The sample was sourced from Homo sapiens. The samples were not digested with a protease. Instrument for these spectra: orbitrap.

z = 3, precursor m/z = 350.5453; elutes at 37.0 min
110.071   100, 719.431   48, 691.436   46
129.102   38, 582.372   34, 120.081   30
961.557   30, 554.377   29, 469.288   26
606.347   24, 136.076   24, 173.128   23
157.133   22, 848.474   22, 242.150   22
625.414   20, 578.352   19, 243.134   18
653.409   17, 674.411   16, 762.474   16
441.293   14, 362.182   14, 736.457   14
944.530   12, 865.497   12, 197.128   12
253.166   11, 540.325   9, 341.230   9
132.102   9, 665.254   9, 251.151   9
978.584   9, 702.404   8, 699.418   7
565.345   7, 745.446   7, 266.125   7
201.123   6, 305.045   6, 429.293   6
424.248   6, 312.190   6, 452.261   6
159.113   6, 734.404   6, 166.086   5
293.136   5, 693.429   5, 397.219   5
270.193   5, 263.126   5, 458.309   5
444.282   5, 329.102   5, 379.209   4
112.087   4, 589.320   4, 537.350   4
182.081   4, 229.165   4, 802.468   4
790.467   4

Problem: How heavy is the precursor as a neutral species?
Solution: 1048.614 Da, obtained as 3 × (m/z − 1.00728).

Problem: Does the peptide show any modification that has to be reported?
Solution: No.

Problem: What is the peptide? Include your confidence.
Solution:
- ALRAQLHQL - 0.98

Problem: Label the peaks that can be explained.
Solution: 110.071 -> H immonium; 112.087 -> R-NH3 immonium; 132.102 -> y1; 157.133 -> a2; 242.150 -> y2-H2O; 243.134 -> y2-NH3; 341.230 -> b3; 379.209 -> y3-H2O; 397.219 -> y3; 469.288 -> internal-LRAQ; 540.325 -> b5; 625.414 -> a6; 653.409 -> b6; 762.474 -> a7; 790.467 -> b7; 848.474 -> y7-NH3; 865.497 -> y7; 961.557 -> y8-NH3; 978.584 -> y8